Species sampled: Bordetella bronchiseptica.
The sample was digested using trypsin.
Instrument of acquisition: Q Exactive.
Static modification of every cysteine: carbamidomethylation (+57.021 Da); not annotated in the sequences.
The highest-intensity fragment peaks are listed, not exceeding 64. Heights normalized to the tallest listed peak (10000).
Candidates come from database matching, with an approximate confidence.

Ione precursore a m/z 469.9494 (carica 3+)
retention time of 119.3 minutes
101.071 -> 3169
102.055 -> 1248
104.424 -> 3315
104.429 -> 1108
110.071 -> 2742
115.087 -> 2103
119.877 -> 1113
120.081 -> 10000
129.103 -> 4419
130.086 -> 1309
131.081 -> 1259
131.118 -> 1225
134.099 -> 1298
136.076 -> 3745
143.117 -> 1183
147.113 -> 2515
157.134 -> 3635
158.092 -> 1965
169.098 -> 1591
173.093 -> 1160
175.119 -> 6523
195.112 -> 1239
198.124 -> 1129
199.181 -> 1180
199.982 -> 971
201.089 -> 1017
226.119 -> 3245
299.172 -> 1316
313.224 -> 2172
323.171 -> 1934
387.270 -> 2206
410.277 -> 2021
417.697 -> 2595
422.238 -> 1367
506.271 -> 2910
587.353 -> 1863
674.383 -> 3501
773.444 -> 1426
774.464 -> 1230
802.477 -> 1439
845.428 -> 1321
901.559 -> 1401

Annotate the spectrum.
{"y1": 175.119, "y3": 387.270, "y5": 587.353, "y6": 674.383, "b3": 313.224, "b4": 410.277, "y1-17": 158.092, "int PPQ": 323.171, "int PPQV": 422.238, "imm Q": 101.071, "imm E": 102.055}

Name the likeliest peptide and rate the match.
KLAPPQVSAEVLR [99%]

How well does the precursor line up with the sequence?
The calculated m/z equals 469.9488; accordingly, the error equals +1.3 ppm.

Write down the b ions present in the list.
b3 and b4.

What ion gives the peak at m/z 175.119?
m/z 175.119 is due to y1, that is, the last residue (R), charge 1+.

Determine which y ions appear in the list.
y1, y3, y5 and y6.